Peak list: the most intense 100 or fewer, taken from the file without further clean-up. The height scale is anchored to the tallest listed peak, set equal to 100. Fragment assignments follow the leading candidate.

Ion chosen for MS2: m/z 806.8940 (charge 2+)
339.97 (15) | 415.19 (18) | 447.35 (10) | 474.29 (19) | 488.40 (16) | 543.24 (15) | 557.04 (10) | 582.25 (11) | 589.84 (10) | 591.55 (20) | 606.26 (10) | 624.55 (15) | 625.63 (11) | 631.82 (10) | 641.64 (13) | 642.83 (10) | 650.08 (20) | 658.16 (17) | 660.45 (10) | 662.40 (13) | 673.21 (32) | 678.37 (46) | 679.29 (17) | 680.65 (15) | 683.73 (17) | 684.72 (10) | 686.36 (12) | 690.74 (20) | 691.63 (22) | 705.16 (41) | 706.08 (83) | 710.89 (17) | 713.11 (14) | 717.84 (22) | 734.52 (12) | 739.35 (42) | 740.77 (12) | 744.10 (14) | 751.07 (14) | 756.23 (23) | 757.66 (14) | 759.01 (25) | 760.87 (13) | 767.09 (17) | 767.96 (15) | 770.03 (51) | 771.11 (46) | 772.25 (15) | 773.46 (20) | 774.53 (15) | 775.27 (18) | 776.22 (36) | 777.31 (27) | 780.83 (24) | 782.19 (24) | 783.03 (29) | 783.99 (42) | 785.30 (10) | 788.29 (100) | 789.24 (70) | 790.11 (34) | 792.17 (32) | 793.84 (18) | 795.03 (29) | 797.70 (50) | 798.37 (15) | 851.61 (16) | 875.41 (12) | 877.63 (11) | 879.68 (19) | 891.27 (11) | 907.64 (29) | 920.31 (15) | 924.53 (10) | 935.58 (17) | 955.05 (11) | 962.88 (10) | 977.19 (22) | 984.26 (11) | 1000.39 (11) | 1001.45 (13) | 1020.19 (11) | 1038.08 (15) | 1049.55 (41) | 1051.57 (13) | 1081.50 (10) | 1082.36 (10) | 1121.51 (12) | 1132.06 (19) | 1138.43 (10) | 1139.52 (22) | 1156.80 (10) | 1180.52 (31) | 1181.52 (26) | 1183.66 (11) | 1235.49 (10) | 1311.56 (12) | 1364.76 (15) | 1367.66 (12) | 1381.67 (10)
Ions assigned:
ion	m/z
b4-H2O	415.19
y4	474.29
b6-H2O or y6-H2O	660.45
y6 or b6	678.37
precursor-H2O++	797.70
y8 or b8	935.58
y9	1049.55
b10-H2O	1121.51
b10	1139.52
y10	1180.52
y10 M+1	1181.52
b12	1381.67
ID: FVSVMNEQGFLEGR (99%)
Modified residues: none
Precursor error: +1.2 ppm
Explained intensity: 15%
Backbone bonds with an ion: 4 of 13
Source protein: ADP,ATP carrier protein (KP509_36G058500, A0A8T2QCV5)
Order not shown by the fragments: F1-V4, N6-F10, L11-E12, G13-R14

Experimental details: Sample origin: Ceratopteris richardii. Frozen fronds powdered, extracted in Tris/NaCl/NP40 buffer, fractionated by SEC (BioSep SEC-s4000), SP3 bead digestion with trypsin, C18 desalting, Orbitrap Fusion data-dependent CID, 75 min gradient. Conditions of this sample: run type: fraction series; material: frond extract; extract: native extract, size exclusion chromatography. Digestion of the proteins employed trypsin. MS/MS acquired on Orbitrap Fusion. MS2 resolution: low (0.5 m/z tolerance).